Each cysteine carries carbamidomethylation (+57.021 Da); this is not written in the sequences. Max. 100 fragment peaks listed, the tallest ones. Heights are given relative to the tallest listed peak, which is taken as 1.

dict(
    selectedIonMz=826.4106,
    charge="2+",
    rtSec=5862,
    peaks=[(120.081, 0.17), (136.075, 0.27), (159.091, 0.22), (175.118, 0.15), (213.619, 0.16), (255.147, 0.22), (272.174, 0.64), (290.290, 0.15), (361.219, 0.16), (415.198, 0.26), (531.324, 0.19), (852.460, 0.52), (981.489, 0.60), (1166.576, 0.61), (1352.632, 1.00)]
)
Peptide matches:
  WLDANAESFSGLVSR | high
Mods: none; Molecular formula: C73H110N20O24; Calculated monoisotopic mass: 1650.8002 Da; Precursor mass error: +3.9 ppm; Backbone bonds with an ion: 8 of 14
Assignments: 120.081 = immonium F, 159.091 = immonium W, 175.118 = y1+, 272.174 = a2+, 361.219 = y3+, 415.198 = b3+, 531.324 = y5+, 852.460 = y8+, 981.489 = y9+, 1166.576 = y11+, 1352.632 = y13+

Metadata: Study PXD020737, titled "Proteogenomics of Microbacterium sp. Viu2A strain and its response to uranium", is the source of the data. The sample analysed here came from Microbacterium sp. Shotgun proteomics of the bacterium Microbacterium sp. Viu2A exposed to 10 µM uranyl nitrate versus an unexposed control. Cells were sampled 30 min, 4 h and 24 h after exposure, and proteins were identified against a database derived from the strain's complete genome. The protein sample was treated with trypsin for digestion. Spectrometer: Q Exactive HF.